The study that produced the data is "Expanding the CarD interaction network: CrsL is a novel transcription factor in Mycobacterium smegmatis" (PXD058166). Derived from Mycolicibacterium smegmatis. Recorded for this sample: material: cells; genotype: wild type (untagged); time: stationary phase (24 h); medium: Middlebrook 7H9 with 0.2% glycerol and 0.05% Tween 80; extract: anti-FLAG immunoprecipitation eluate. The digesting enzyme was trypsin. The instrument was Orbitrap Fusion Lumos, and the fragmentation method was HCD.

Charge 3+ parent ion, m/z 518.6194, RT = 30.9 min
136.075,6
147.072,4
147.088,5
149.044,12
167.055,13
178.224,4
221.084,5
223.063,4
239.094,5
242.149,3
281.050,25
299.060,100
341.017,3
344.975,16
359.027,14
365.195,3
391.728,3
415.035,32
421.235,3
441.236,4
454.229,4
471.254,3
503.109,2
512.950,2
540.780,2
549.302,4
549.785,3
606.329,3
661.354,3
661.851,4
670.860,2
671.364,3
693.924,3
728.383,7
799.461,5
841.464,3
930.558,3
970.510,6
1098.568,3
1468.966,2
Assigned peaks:
mz,ion
671.36,y5
728.38,y6 +G
841.46,y7 +I
421.24,y7++
970.51,y8 +E
1098.57,y9 +Q
549.79,y9++
606.33,y10++ +L
540.78,y9-H2O++
661.35,y11-H2O++
661.85,y11-NH3++
512.95,prec-NH3+++
136.08,immonium Y
Assignment: LTQLQEIGPHYVR [high]
Molecular formula: C70H112N20O20; Calculated monoisotopic mass: 1552.8362 Da; Precursor mass error: +0.1 ppm; Bonds covered: 6 of 12; Source protein: Cyclopropane-fatty-acyl-phospholipid synthase 1 (MSMEG_1350, A0QS49); Protein positions: 221-233; Observed mass: 1552.836 Da